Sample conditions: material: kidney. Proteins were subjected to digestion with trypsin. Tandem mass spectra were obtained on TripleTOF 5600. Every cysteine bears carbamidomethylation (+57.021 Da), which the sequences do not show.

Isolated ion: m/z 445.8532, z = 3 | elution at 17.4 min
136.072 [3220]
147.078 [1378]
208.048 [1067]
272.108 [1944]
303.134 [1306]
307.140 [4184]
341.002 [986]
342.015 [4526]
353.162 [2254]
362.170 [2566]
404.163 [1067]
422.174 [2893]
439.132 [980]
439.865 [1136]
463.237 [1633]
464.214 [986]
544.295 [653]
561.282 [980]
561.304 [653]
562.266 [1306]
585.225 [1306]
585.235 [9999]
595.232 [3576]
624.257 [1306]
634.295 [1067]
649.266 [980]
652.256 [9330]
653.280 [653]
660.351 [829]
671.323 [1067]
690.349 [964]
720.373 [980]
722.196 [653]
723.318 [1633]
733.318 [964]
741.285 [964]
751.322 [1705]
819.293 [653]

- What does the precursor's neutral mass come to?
  Taking the proton mass 1.00728 off the m/z and then multiplying by 3 gives 1334.538 Da.

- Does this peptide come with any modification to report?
  No.

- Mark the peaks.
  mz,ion
307.140,y2 +CK
422.174,y3 +D
585.235,y4 +Y
595.232,b4
652.256,b5 +G
751.322,b6 +V
404.163,y3-H2O
723.318,y6-H2O
733.318,b6-H2O
624.257,a5
439.132,YDC internal

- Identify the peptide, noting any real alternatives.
  YRCDGVYDCK
Confidence: 0.99
Close rivals: -

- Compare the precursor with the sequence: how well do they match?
  Calculated m/z 445.8534 implies an error of -0.4 ppm.

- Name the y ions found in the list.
  y2, y3 and y4.

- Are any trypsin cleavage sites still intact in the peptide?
  Yes: after R2 (1 in all).

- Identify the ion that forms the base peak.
  m/z 585.235 is assigned as y4, that is, the last 4 residues (YDCK), charge 1+.